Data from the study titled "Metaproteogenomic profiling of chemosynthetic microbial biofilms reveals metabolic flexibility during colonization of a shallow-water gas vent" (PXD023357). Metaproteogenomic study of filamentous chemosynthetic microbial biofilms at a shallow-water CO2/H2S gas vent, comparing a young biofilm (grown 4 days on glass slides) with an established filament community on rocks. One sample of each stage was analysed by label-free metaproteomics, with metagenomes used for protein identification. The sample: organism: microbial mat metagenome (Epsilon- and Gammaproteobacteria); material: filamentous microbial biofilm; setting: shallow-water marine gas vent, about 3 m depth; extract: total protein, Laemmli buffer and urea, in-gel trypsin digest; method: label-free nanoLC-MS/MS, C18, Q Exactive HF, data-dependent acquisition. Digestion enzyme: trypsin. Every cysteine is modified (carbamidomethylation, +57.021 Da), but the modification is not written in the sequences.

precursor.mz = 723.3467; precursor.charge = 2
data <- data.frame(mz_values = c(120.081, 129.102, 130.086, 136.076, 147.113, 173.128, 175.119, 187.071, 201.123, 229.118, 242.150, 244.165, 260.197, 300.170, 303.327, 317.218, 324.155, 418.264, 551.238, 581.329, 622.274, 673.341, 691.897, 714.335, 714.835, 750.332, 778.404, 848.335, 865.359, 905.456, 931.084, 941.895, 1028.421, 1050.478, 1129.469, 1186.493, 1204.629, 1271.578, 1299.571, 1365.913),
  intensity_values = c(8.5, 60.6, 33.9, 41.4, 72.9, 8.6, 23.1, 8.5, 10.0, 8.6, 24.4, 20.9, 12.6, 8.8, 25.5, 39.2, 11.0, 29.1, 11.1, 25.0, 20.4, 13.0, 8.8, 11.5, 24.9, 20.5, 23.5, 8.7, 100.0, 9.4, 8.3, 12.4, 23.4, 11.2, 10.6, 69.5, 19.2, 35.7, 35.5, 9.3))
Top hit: RACYAQDYTGLK
Posterior probability: 99%
Chemical formula: C62H96N18O20S | Calculated mass: 1444.6769 Da | Error: +1.3 ppm | Matched intensity: 72% | Backbone bonds with an ion: 8 of 11 | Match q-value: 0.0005 | Observed mass: 1444.679 Da | Order not fixed by the main ion series: R1-Y4
Explained peaks: 865.359 is b7; 147.113 is y1; 1186.493 is b10; 129.102 is y1-H2O; 136.076 is immonium Y; 317.218 is y3; 1271.578 is y11-H2O; 1299.571 is b11; 130.086 is y1-NH3; 418.264 is y4; 581.329 is y5; 714.835 is precursor-NH3++; 1028.421 is b8; 750.332 is b6; 622.274 is b5; 260.197 is y2; 714.335 is precursor-H2O++; 551.238 is b4; 1129.469 is b9; 848.335 is b7-NH3